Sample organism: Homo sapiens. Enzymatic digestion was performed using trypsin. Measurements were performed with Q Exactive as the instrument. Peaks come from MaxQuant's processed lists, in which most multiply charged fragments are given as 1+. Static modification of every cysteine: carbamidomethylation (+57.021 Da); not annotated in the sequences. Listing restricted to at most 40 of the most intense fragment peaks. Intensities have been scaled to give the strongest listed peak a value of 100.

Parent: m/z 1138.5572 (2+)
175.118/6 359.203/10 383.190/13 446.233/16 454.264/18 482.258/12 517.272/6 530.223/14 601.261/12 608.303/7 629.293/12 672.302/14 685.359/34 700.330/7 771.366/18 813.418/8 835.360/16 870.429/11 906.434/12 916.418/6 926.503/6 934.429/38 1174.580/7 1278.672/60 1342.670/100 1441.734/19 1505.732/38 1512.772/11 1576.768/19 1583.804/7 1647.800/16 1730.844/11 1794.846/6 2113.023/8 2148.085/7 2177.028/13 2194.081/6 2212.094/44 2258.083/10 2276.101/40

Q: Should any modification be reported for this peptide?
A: Yes, the peptide is modified: oxidation on M6 and oxidation on M13.

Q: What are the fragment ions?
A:
175.118	y1
359.203	y3
383.190	PDGI internal
446.233	y4
454.264	a5
482.258	b5
517.272	y5
530.223	PDGIM(ox) internal
601.261	PDGIM(ox)A internal
629.293	b6
685.359	y7
700.330	b7
771.366	b8
813.418	y8
870.429	b9-CH4SO
906.434	a9
916.418	b9-H2O
926.503	y9
934.429	b9
1174.580	y11
1278.672	y13-CH4SO
1342.670	y13
1441.734	y14-CH4SO
1505.732	y14
1512.772	y15-CH4SO
1576.768	y15
1583.804	y16-CH4SO
1647.800	y16
1730.844	y17-CH4SO
1794.846	y17
2113.023	y21-CH4SO
2177.028	y21
2276.101	precursor

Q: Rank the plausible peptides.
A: VPDGIM(ox)AAYPATM(ox)LQPAASPSR
Chance of being right: 99%

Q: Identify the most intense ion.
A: For m/z 1342.670, the assignment is y13: the last 13 residues (PATMLQPAASPSR), charge 1+.

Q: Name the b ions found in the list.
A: b5, b6, b7, b8 and b9.

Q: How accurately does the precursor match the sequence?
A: The calculated m/z comes out at 1138.5561, for an error of +0.9 ppm.

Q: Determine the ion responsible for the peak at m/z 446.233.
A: It is y4 at m/z 446.233: the last 4 residues (SPSR), charge 1+.